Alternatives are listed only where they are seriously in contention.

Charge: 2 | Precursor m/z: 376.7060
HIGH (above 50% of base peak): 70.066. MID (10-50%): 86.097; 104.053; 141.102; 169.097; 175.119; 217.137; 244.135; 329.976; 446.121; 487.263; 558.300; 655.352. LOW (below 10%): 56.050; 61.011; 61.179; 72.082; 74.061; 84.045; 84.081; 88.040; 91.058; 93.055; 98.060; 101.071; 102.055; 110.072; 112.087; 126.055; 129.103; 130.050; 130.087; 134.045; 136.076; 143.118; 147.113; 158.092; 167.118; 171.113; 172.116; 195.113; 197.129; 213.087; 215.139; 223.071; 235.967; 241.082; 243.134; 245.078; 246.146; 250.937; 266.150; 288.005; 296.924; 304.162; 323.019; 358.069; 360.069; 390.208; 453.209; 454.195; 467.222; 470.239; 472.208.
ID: PPAPSAGR - 98%
Formula: C32H53N11O10
Monoisotopic mass: 751.3977 Da
Precursor error: -0.3 ppm
Share of listed intensity explained: 50%
Cleavages seen: 5 of 7
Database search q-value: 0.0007
Observed mass: 751.397 Da
Peptide ends: one end was not made by the enzyme
Ion assignments: Imm-P 70.066, Imm-R-NH3 112.087, internal PA-CO 141.102, y1-NH3 158.092, a2 167.118, internal PA 169.097, y1 175.119, b2 195.113, y5++ 244.135, b3 266.150, y4 390.208, y5-NH3 470.239, y5 487.263, y6 558.300, y7 655.352

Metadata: The sample was sourced from Mus musculus. Enzyme used for proteolysis: trypsin. The measurements were made on Q Exactive Plus. Where isotope peaks gave a fragment's charge, it was converted to its singly charged m/z.